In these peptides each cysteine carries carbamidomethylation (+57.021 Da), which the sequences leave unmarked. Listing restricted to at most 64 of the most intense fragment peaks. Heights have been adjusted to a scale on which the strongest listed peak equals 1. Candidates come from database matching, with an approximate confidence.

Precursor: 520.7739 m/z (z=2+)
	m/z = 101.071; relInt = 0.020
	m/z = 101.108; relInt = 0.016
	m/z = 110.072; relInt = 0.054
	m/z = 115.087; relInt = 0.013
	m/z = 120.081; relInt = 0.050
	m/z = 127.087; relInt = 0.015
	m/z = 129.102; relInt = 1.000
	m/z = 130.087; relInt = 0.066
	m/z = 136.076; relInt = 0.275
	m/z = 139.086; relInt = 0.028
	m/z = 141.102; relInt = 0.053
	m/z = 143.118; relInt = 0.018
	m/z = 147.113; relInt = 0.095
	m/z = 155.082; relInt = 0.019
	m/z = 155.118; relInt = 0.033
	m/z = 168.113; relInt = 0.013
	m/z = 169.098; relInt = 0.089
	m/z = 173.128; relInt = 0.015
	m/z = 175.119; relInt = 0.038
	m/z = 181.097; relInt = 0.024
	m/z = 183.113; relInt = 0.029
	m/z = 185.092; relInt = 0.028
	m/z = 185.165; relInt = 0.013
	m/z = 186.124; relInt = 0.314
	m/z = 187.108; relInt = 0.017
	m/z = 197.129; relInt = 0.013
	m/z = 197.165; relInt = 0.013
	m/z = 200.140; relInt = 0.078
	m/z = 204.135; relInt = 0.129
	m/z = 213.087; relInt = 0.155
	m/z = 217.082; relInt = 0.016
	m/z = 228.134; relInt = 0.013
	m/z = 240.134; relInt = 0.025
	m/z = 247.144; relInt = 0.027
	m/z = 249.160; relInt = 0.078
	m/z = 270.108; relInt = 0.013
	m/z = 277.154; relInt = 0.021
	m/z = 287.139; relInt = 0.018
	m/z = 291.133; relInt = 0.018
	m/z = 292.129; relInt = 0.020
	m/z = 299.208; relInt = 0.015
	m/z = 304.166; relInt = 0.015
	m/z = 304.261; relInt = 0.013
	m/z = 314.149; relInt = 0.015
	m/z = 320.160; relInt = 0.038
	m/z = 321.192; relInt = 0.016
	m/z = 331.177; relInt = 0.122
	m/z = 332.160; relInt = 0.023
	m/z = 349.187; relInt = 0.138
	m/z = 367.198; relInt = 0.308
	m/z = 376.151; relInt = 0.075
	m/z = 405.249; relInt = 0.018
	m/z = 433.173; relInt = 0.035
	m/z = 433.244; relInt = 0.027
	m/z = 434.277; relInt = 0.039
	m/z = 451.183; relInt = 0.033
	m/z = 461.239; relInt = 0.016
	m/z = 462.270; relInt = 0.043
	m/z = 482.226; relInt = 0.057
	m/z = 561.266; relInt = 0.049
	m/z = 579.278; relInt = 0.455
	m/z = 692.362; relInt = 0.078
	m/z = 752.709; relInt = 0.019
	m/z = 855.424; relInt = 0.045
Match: GKYIPDYGK
Reliability: confident
Also possible: none found
PTMs: none | Monoisotopic mass: 1039.5338 Da | Error: -0.6 ppm | Cleavages seen: 7 of 8 | Neutral mass: 1039.533 Da | Cleavage: one end was not made by the enzyme | Order taken from the database: G1-K2
Peaks accounted for: 101.108 (immonium K); 129.102 (y1-H2O); 130.087 (y1-NH3); 136.076 (immonium Y); 147.113 (y1); 168.113 (b2-H2O); 169.098 (b2-NH3); 185.092 (PD-CO internal); 186.124 (b2); 187.108 (y2-NH3); 204.135 (y2); 213.087 (PD internal); 249.160 (YI-CO internal); 277.154 (YI internal); 321.192 (a3); 331.177 (b3-H2O); 332.160 (b3-NH3); 349.187 (b3); 367.198 (y3); 376.151 (PDY internal); 405.249 (KYI internal); 433.173 (PDYG internal); 434.277 (a4); 462.270 (b4); 482.226 (y4); 561.266 (y5-H2O); 579.278 (y5); 692.362 (y6); 855.424 (y7)

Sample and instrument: Sample source (organism): Macrostomum lignano. The sample: strain: DV1. The digesting enzyme was trypsin. Mass spectrometer Q Exactive, fragmentation HCD.